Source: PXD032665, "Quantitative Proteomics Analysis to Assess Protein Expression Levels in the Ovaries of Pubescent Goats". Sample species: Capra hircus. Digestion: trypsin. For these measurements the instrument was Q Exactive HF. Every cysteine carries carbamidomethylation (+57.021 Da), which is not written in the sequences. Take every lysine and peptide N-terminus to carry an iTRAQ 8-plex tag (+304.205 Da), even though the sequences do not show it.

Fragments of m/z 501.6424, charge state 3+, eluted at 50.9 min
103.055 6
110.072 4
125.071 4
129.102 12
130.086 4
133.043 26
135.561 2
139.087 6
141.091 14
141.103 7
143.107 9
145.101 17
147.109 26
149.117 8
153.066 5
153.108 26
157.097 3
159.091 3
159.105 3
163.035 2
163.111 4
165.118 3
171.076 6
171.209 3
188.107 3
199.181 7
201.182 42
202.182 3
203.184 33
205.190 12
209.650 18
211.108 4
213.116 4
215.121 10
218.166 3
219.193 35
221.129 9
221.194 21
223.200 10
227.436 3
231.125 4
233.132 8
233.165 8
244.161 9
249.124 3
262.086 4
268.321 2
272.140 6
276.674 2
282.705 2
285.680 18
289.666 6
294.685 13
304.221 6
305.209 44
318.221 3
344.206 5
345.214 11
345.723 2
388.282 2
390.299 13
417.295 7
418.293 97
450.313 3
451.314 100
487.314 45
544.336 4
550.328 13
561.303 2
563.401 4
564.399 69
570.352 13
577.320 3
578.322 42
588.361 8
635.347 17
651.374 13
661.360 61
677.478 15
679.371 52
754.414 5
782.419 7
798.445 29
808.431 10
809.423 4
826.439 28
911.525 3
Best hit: LCTFILK
Posterior probability: 0.98
Mods: only the fixed ones | Calculated mass: 1501.9152 Da | Precursor mass error: -6.5 ppm | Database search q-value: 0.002 | Observed mass: 1501.905 Da | Stretches of unproven order: none
Fragment annotation: 451.314 (y1), 564.399 (y2), 282.705 (y2^2), 677.478 (y3), 418.293 (b1), 578.322 (b2), 679.371 (b3), 826.439 (b4), 661.360 (b3-18), 808.431 (b4-18), 390.299 (a1), 550.328 (a2), 651.374 (a3), 798.445 (a4), 262.086 (int. CT), 133.043 (C(cam) immonium), 305.209 (whole tag)